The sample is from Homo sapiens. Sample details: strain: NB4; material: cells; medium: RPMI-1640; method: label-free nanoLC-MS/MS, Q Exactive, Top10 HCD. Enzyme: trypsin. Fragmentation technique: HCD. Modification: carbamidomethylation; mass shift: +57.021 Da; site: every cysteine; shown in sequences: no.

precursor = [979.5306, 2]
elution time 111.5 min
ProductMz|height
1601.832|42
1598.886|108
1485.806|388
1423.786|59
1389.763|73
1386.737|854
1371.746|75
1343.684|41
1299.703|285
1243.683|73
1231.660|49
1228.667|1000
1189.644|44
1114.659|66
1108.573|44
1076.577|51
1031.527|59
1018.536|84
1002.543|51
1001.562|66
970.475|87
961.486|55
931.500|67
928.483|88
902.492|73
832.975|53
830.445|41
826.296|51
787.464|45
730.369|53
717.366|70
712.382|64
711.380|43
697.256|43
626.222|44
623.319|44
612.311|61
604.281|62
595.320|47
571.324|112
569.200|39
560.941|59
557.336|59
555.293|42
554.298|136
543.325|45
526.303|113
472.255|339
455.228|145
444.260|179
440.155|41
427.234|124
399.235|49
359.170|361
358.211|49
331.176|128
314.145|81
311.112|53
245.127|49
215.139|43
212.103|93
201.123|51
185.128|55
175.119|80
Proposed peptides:
* [Acetyl]-GPYLVSAPLSTIINWER (90%)
Mods: acetylation on the N-terminus
Formula: C91H140N22O26
Theoretical neutral mass: 1957.0309 Da
Error: +8.0 ppm
Protein's organism: Homo sapiens
Order not fixed by the main ion series: G1-Y3, P8-L9, N14-E16
Matched peaks: 1228.667 (y10) | 1386.737 (y12) | 1485.806 (y13) | 1299.703 (y11) | 455.228 (b4-H2O) | 554.298 (b5-H2O) | 1598.886 (y14) | 1018.536 (y8) | 175.119 (y1) | 717.366 (y5) | 931.500 (y7) | 604.281 (y4) | 730.369 (b7) | 201.123 (int LS) | 215.139 (int TI) | 830.445 (y6)